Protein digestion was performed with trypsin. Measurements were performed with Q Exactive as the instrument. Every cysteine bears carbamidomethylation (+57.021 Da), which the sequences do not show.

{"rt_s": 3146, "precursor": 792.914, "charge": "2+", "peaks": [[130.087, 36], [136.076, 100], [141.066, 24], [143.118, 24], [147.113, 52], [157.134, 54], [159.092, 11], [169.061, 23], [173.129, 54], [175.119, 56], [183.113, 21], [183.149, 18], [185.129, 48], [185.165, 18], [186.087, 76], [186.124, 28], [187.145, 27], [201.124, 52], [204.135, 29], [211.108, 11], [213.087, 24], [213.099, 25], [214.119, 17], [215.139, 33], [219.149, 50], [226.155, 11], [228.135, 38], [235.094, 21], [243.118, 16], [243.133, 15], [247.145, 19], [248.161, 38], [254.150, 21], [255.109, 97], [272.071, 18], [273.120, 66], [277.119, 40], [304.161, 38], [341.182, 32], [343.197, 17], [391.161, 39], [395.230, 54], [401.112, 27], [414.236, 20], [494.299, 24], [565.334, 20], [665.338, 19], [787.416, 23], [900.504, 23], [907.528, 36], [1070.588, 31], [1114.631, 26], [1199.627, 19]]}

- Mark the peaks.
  {"y1": 147.113, "y2": 248.161, "y3": 395.230, "y4": 494.299, "y5": 565.334, "y9": 907.528, "y10": 1070.588, "y11": 1199.627, "b2": 186.087, "b3": 273.120, "y1-NH3": 130.087, "b2-NH3": 169.061, "b3-H2O": 255.109, "int. GLTA": 343.197, "Y immonium": 136.076}

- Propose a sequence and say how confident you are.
  ANSLEYGLTAAVFTK
Match confidence: high

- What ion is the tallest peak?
  The signal at m/z 136.076 corresponds to Y immonium, namely the immonium ion of tyrosine.

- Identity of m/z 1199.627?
  Ion y11 is the peak at m/z 1199.627: the last 11 residues (EYGLTAAVFTK), charge 1+.